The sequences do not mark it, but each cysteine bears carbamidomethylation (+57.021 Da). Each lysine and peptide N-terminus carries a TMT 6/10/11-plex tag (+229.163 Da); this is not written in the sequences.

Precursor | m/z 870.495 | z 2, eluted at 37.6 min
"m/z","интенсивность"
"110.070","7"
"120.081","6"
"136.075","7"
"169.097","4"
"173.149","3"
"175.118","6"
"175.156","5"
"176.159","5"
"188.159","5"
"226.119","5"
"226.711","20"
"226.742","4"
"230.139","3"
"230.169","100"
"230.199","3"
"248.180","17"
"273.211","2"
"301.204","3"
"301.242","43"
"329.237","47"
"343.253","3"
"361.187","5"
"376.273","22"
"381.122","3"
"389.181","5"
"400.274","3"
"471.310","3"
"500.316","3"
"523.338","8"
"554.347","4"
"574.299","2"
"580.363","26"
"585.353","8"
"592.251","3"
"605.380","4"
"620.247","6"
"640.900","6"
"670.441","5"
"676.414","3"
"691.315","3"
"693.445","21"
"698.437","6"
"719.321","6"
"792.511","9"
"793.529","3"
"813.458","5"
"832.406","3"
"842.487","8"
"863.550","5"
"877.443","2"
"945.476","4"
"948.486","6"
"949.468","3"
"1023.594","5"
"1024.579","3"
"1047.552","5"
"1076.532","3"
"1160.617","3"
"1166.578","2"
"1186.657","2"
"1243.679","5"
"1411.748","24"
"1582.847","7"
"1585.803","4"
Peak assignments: imm F 120.081, imm Y 136.075, int(PA) 169.097, int(PAG) 226.119, intact tag 230.169, a1 301.242, b1 329.237, y1 376.273, int(GYC) 381.122, int(PAGY) 389.181, y2 523.338, b4 554.347, y3 580.363, int(PAGYCA) 620.247, y4-NH3 676.414, y4 693.445, y5 792.511, y6 863.550, b6 877.443, b7 948.486, y7 1023.594, b8 1047.552, b9 1160.617, y8 1186.657, y9 1243.679, y11 1411.748
Putative peptide: VPAGYCAVLGFK
Estimated confidence: 99%
Close rivals: none
Mods: only the fixed ones | Formula: C76[13C]8H132N16[15N]2O19S | Theoretical neutral mass: 1738.9846 Da | Backbone bonds with an ion: 10 of 11 | Source protein: TOC64-III (AXX17_At3g19030, A0A178V5L5) | Observed mass: 1738.975 Da | Order not fixed by the main ion series: P2-A3

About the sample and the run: The origin of the sample is Arabidopsis thaliana. The protease used was trypsin. Fragment spectra were generated by HCD and measured on Q Exactive.